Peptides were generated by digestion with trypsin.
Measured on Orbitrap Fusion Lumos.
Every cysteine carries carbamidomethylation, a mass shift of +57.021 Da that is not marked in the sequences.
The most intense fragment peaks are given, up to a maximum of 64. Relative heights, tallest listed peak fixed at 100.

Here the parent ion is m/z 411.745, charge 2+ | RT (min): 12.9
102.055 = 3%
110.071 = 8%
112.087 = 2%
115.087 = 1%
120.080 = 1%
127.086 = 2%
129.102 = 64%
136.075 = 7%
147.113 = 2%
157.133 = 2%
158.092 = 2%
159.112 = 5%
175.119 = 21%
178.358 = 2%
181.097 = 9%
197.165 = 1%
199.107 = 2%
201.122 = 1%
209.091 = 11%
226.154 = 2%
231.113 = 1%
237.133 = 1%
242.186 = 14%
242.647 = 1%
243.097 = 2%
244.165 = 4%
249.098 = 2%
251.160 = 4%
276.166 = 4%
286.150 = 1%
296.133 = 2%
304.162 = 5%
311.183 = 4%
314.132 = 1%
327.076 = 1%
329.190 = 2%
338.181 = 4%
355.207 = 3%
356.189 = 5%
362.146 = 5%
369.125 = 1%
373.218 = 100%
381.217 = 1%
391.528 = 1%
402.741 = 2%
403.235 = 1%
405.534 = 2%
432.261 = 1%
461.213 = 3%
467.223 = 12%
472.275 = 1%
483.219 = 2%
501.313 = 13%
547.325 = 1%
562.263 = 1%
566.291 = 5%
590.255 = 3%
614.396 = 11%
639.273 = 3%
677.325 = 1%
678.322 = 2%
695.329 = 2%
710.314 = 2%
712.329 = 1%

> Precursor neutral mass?
By the relation M = (m/z − 1.00728) × 2, M is 821.475 Da.

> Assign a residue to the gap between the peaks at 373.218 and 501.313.
The peaks are 128.095 apart, matching lysine (K) with residue mass 128.095.

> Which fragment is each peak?
175.12: y1 +R, 276.17: y2 +T, 373.22: y3 +P, 501.31: y4 +K, 251.16: y4(2+), 614.40: y5 +L, 209.09: b2 +[Gln->pyro-Glu]-QP, 547.33: b5 +LKP, 158.09: y1-17, 355.21: y3-18, 356.19: y3-17, 242.65: y4-17(2+), 304.16: b3-18, 432.26: b4-18, 181.10: a2, 402.74: precursor-18(2+), 403.24: precursor-17(2+), 199.11: internal PT, 226.15: internal KP, 242.19: internal LK, 112.09: R-17 immonium

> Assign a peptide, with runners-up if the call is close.
[Gln->pyro-Glu]-QPLKPTR, 98%

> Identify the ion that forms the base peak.
Identity of m/z 373.218: y3 - the last 3 residues (PTR), charge 1+.